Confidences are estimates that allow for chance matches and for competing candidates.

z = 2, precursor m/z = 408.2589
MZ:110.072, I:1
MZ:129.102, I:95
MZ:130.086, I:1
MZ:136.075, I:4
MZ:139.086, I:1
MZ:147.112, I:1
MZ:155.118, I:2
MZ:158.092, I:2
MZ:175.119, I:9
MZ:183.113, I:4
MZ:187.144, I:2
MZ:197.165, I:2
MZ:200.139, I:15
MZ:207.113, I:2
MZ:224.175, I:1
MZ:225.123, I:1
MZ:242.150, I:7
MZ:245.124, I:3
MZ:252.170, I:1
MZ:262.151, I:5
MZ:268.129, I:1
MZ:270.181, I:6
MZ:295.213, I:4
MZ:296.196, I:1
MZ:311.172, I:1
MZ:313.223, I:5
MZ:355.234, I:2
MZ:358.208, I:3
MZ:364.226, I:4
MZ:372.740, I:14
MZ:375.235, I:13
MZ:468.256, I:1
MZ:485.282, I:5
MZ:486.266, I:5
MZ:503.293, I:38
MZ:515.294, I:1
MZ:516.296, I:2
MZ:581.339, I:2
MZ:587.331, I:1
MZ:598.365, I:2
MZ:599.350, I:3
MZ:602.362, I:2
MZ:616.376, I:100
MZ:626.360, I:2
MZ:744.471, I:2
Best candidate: AKLQISR
Reliability: confident
PTMs: none | Elemental formula: C35H66N12O10 | Share of listed intensity explained: 65% | Cleavages seen: 6 of 6 | Taxon: Homo sapiens | Stretches of unproven order: none
Peak labels: y1+ (175.119); y2+ (262.151); y3+ (375.235); y4+ (503.293); y5+ (616.376); y6+ (744.471); y6++ (372.740); b2+ (200.139); b3+ (313.223); y1-NH3+ (158.092); y2-NH3+ (245.124); y3-NH3+ (358.208); y4-H2O+ (485.282); y4-NH3+ (486.266); y5-H2O+ (598.365); y5-NH3+ (599.350); y6-NH3++ (364.226); b2-NH3+ (183.113); b3-H2O+ (295.213); b3-NH3+ (296.196); int LQ (242.150); int LQI (355.234)

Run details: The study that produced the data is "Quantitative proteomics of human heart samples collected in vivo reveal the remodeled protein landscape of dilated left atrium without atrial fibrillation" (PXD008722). Biological source: Homo sapiens. Conditions of this sample: material: right atrium biopsy; clinical group: mitral valve regurgitation; fraction: 8. For digestion, trypsin was used. MS/MS on Q Exactive, fragmentation by HCD.